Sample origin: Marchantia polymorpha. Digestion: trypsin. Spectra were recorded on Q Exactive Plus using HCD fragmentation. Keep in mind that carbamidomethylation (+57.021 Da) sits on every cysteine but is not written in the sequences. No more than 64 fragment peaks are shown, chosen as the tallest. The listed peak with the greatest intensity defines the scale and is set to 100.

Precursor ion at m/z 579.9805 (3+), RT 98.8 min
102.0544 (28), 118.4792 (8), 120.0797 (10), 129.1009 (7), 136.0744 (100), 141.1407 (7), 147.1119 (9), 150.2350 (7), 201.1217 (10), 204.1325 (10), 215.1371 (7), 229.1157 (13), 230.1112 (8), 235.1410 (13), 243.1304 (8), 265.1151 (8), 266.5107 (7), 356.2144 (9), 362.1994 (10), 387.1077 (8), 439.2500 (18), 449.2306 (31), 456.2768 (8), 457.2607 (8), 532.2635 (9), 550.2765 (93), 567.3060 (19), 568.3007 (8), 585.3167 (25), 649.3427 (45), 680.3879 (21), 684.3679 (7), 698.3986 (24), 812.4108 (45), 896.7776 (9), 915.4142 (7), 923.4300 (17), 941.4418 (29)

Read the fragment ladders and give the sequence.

The precursor appears at m/z 579.9805 with charge 3+; its neutral mass is 1736.920 Da.

Reading the y ions from the C-terminus, with water plus a proton (19.018) as the start:
y1 147.1119: +128.0941 = K
y2 204.1325: +57.0206 = G
y4 362.1994: +158.0669 = a gap (could be A + S, or G + T, in either order)
y5 449.2306: +87.0312 = S
y6 550.2765: +101.0459 = T
y7 649.3427: +99.0662 = V
y8 812.4108: +163.0681 = Y
y9 941.4418: +129.0310 = E
MH+ - last y ion: 796.49 = a stretch that the mass alone does not identify

b ions, from the N-terminus, starting at a proton (1.007):
b2 230.1112: +229.1039 = a gap (could be Q + T, in either order)
b4 456.2768: +226.1656 = possibly L/I + L/I
b5 585.3167: +129.0399 = E
b6 698.3986: +113.0819 = L/I

Across the two ladders, b 698.3986 to the complement of y 941.4418: 99.09 = V

Reading, N- to C-terminus: (229.1039 Da)(226.1656 Da)ELVEYVTS(158.0669 Da)GK (unresolved stretches are given as masses). Each L may be isoleucine.

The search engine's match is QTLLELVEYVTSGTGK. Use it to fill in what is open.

229.1039 Da is QT, whose residues add up to 229.106.
226.1656 Da is LL, whose residues add up to 226.168.
158.0669 Da is GT, whose residues add up to 158.069.
Total: 1736.920 Da calculated, 1736.920 Da from the precursor.

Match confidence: near certain
Matched peaks:
imm E: 102.0544
y1-H2O: 129.1009
imm Y: 136.0744
y1: 147.1119
internal VT: 201.1217
y2: 204.1325
internal TL: 215.1371
internal VE: 229.1157
b2: 230.1112
internal LE: 243.1304
internal LLE: 356.2144
y4: 362.1994
b4-NH3: 439.2500
y5: 449.2306
b4: 456.2768
internal TLLE: 457.2607
y6-H2O: 532.2635
y6: 550.2765
b5-H2O: 567.3060
b5-NH3: 568.3007
b5: 585.3167
y7: 649.3427
b6-H2O: 680.3879
b6: 698.3986
y8: 812.4108
y9-H2O: 923.4300
y9: 941.4418